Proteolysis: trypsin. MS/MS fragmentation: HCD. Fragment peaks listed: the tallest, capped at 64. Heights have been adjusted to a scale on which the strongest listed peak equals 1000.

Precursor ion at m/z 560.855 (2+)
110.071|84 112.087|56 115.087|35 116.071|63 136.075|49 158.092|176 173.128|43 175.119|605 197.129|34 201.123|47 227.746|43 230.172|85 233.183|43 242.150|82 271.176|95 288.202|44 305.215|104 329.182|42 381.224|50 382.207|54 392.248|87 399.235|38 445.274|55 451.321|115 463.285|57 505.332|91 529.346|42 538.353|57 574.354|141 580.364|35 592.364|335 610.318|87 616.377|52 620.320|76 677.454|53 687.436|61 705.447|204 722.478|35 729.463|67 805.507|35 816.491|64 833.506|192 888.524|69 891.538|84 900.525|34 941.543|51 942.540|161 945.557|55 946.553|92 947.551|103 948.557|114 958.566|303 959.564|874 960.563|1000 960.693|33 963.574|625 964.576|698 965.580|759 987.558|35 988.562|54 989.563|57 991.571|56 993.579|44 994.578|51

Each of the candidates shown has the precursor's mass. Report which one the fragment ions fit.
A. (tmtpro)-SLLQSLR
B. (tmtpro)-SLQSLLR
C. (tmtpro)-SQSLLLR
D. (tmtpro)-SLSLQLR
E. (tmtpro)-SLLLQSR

Chosen: D ((tmtpro)-SLSLQLR). The matched b and y ions number 7 for A, 7 for B, 5 for C, 10 for D and 5 for E.

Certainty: near certain, 99%
Ions assigned: R-NH3 immonium = 112.09; y_1-NH3+ = 158.09; y_1+ = 175.12; y_2-NH3+ = 271.18; y_2+ = 288.20; intact tag = 305.22; internal-SLQ = 329.18; b_1+ = 392.25; y_3-NH3+ = 399.24; b_2+ = 505.33; y_4+ = 529.35; b_3-H2O+ = 574.35; b_3+ = 592.36; y_5+ = 616.38; a_4+ = 677.45; b_4-H2O+ = 687.44; b_4+ = 705.45; y_6+ = 729.46; a_5+ = 805.51; b_5+ = 833.51